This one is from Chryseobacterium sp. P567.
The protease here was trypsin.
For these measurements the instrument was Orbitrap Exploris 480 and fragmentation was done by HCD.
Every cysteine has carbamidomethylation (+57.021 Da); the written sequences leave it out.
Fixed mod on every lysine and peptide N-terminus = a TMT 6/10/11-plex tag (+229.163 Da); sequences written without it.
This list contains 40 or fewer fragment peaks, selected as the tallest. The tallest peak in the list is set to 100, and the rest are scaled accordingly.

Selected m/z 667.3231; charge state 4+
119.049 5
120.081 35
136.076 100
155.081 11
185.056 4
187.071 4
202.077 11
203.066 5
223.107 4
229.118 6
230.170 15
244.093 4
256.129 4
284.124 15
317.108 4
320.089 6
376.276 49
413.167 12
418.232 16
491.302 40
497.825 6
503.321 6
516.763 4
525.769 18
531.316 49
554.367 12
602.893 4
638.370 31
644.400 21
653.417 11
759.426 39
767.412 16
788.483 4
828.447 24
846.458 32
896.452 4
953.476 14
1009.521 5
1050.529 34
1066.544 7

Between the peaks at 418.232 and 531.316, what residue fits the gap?
Between the peaks lies a gap of 113.084, matching leucine or isoleucine (L/I), for which the residue mass is 113.084.

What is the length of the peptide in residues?
The peptide has 20 residues.

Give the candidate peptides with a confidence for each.
GMIIDSYGADSNYPGEEFDK (confidence 99%)

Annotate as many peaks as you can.
120.081 F immonium, 136.076 Y immonium, 155.081 internal PG, 185.056 internal DS-18, 187.071 internal AD, 203.066 internal DS, 229.118 internal ID, 230.170 cleaved tag, 244.093 internal GAD, 284.124 internal PGE, 317.108 internal DSN, 376.276 y1, 413.167 internal PGEE, 418.232 b2, 491.302 y2, 503.321 a3, 516.763 y7-18^2+, 525.769 y7^2+, 531.316 b3, 638.370 y3, 644.400 b4, 759.426 b5, 767.412 y4, 828.447 b6-18, 846.458 b6, 896.452 y5, 953.476 y6, 1009.521 b7, 1050.529 y7, 1066.544 b8

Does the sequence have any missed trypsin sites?
No missed sites.